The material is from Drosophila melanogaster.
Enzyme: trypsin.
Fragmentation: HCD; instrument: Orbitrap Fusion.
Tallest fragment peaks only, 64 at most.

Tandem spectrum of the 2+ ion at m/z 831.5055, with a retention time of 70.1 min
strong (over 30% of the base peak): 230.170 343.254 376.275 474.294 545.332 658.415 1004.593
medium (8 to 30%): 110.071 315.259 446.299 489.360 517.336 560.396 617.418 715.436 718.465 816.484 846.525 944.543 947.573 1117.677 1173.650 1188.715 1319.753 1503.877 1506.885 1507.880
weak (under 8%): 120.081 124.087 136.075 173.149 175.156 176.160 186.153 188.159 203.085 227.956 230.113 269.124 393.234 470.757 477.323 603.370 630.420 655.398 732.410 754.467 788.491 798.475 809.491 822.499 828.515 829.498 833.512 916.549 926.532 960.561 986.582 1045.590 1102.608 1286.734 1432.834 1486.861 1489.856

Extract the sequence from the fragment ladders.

Precursor m/z 831.5055, charge 2+, neutral mass 1660.996 Da.

The y-ion series, read from the C-terminus, with a start of 19.018 (water plus a proton):
y1 376.275: +357.257 = K(+229.16)
y2 489.360: +113.085 = L/I
y3 560.396: +71.036 = A
y4 617.418: +57.022 = G
y5 718.465: +101.047 = T
y6 846.525: +128.060 = Q
y7 947.573: +101.048 = T
y8 1004.593: +57.020 = G
y9 1117.677: +113.084 = L/I
y10 1188.715: +71.038 = A
y11 1319.753: +131.038 = M
Last y ion to MH+: 342.25 = L/I with the terminal +229.16

b ions in order from the N-terminus, measured from a proton (1.007):
b1 343.254: +342.247 = L/I with the terminal +229.16
b2 474.294: +131.040 = M
b3 545.332: +71.038 = A
b4 658.415: +113.083 = L/I
b5 715.436: +57.021 = G
b6 816.484: +101.048 = T
b7 944.543: +128.059 = Q
b8 1045.590: +101.047 = T
b9 1102.608: +57.018 = G
b10 1173.650: +71.042 = A
b11 1286.734: +113.084 = L/I
From: last b ion; to: whole peptide (MH+ - H2O); difference: 357.26 = K(+229.16)

The peptide comes out as (+229.16)-LMAIGTQTGALK(+229.16), calculated mass 1660.995 Da. Note that the steps do not separate L from I.

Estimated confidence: near certain
Annotated peaks:
203.085 → internal MA
230.113 → internal TQ
230.170 → whole tag
315.259 → a1
343.254 → b1
376.275 → y1
446.299 → a2
474.294 → b2
489.360 → y2
517.336 → a3
545.332 → b3
560.396 → y3
617.418 → y4
630.420 → a4
658.415 → b4
715.436 → b5
718.465 → y5
788.491 → a6
798.475 → b6-H2O
816.484 → b6
822.499 → parent-H2O++
828.515 → y6-H2O
829.498 → y6-NH3
846.525 → y6
916.549 → a7
926.532 → b7-H2O
944.543 → b7
947.573 → y7
986.582 → y8-H2O
1004.593 → y8
1045.590 → b8
1102.608 → b9
1117.677 → y9
1173.650 → b10
1188.715 → y10
1286.734 → b11
1319.753 → y11